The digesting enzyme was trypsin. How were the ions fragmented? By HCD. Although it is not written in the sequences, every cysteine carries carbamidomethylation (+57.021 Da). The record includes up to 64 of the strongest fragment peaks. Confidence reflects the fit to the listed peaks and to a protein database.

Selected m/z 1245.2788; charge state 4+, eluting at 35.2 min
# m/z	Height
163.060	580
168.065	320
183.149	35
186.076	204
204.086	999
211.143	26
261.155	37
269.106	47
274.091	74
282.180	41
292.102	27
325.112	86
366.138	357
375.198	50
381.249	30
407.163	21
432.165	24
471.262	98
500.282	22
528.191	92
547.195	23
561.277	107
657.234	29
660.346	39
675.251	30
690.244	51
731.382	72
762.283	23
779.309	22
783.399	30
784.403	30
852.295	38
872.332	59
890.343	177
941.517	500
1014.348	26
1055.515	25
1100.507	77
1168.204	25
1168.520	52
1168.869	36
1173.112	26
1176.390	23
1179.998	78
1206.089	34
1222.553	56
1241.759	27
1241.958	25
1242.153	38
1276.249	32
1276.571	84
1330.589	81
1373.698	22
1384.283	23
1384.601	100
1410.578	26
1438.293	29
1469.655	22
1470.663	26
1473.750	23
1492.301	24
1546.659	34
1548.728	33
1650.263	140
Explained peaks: y3 +GGK (261.155), y4 +N (375.198), y5 +W (561.277), y6 +V (660.346), y7 +A (731.382), y9 +PI (941.517), y9(2+) (471.262), y14 (1473.750), y19(2+) (1055.515), b2 +MH (269.106), b3 +Y (432.165), b4 +D (547.195), b5 +Q (675.251), b6 +S (762.283), b7 +Q (890.343), b11 (1410.578), b7-18 (872.332), ox HexNAc-2H2O (168.065), ox HexNAc-H2O (186.076), ox HexNAc (204.086), ox NeuAc-H2O (274.091), ox NeuAc (292.102), ox HexHexNAc (366.138), ox Hex2HexNAc (528.191), ox HexHexNAcNeuAc (657.234), Y1(3+) (1100.507), Y2(3+) (1168.204), Y0(2+) (1548.728), Y1(2+) (1650.263), int PI-28 (183.149), int PI (211.143), int PIA (282.180), int VPIA (381.249)
Match: MHYDQSQPPYYNVTAM(+15.99)NVPIAVWNGGK carrying about 1882 Da of N-glycan of unsettled composition
Chance of being right: 0.90
Other contenders: -
Measured neutral mass: 4977.086 Da